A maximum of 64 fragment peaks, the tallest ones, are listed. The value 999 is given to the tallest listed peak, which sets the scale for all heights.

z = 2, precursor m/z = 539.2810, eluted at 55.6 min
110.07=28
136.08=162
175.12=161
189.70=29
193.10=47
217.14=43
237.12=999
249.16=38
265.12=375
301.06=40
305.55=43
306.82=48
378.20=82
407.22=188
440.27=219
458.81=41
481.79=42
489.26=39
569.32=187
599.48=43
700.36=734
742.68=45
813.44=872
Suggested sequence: TYLMEHKR (confidence 99%)
Elemental formula: C47H76N14O13S | Calculated monoisotopic mass: 1076.5437 Da | Bond coverage: 5 of 7 | Observed mass: 1076.547 Da
Peak identities: 237.12: a2, 813.44: y6, 700.36: y5, 265.12: b2, 440.27: y3, 407.22: y6²⁺, 569.32: y4, 136.08: imm. Y, 175.12: y1, 378.20: b3, 110.07: imm. H

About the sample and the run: The biological material was derived from Homo sapiens. Which fragmentation method? HCD.